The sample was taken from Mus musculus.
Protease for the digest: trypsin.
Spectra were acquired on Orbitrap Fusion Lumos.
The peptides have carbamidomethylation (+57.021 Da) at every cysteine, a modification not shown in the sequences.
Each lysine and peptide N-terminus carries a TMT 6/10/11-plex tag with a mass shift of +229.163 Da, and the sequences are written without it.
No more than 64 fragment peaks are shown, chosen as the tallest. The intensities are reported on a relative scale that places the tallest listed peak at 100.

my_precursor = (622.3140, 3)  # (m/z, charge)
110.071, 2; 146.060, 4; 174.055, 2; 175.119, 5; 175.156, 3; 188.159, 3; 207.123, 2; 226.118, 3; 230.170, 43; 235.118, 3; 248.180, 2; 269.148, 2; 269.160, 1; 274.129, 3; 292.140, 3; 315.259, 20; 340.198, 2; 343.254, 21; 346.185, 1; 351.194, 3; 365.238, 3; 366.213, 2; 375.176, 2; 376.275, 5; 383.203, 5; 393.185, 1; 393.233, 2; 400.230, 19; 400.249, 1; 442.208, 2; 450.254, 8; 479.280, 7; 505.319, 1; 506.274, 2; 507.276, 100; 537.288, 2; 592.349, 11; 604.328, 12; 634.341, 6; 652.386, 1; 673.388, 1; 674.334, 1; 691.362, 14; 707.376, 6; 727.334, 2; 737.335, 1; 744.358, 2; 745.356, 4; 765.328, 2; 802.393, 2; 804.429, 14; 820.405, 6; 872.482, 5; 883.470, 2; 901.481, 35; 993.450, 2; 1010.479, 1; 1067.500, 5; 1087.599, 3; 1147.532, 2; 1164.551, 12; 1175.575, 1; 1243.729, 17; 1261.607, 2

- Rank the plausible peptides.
  YGGPPPGW[Trp->Kynurenin]EGPHPQR
Certainty: 90%
Runners-up: nothing close

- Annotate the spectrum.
  110.07 [imm(H)]; 175.12 [y1]; 207.12 [int PH-CO]; 226.12 [int PQ]; 230.17 [tag ion]; 235.12 [int PH]; 269.15 [y4++]; 292.14 [int GPH]; 346.19 [y6++]; 365.24 [a1]; 383.20 [y3-NH3]; 393.23 [b1]; 400.23 [y3]; 442.21 [int PPGW[Trp->Kynurenin]]; 450.25 [b2]; 479.28 [a3]; 507.28 [b3]; 537.29 [y4]; 604.33 [b4]; 634.34 [y5]; 674.33 [y6-NH3]; 691.36 [y6]; 802.39 [y7-H2O]; 820.41 [y7]; 993.45 [y8-NH3]; 1010.48 [y8]; 1067.50 [y9]; 1147.53 [y10-NH3]; 1164.55 [y10]; 1261.61 [y11]